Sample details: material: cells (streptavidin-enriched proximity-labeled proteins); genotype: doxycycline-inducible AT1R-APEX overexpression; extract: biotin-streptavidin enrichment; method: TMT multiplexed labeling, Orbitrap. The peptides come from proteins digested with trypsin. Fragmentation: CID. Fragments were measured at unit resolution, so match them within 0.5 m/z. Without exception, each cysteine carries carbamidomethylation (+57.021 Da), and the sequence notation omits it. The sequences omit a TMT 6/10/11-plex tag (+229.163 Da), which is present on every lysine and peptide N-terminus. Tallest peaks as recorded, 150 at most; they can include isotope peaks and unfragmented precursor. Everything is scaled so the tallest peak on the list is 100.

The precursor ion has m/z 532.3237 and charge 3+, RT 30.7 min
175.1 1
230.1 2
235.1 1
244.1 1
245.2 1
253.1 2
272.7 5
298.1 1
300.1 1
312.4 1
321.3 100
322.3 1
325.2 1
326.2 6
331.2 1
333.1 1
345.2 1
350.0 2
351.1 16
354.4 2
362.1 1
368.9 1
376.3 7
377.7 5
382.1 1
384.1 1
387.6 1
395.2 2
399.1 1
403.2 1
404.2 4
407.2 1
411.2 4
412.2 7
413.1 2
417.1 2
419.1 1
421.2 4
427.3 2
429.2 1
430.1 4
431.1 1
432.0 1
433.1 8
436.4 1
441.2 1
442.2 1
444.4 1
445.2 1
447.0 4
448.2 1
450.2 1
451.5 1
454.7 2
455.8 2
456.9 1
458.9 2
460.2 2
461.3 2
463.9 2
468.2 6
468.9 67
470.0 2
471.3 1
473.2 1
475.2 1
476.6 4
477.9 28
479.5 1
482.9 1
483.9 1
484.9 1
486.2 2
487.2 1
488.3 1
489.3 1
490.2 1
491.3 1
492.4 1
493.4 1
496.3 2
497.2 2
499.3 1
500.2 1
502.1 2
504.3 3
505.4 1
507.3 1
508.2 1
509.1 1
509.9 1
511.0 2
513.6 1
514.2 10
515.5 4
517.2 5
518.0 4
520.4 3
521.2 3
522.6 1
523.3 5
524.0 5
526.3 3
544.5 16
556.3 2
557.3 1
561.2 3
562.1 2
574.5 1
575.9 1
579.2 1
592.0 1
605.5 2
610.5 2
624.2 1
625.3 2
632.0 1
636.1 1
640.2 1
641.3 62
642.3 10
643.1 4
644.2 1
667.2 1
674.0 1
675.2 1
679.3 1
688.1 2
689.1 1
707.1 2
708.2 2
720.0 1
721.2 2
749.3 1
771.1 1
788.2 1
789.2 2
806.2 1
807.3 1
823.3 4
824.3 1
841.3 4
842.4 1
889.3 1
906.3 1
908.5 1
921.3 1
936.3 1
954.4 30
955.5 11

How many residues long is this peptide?
It has 11 residues.

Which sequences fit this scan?
TPQSPTLPPAK (0.99)

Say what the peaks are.
376.3 -> y(1), 544.5 -> y(3), 272.7 -> y(3)++, 641.3 -> y(4), 321.3 -> y(4)++, 377.7 -> y(5)++, 520.4 -> y(8)++, 841.3 -> b(6), 421.2 -> b(6)++, 954.4 -> b(7), 477.9 -> b(7)++, 610.5 -> b(10)++, 468.9 -> b(7)-H2O++, 642.3 -> y(4) isotope, 842.4 -> b(6) isotope, 955.5 -> b(7) isotope

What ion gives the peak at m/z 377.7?
m/z 377.7 is y(5)++: the last 5 residues (LPPAK), charge 2+.

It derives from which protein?
Coxsackievirus and adenovirus receptor (CXADR, P78310), residues 329 to 339.

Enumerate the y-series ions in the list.
y1, y3, y4, y5 and y8.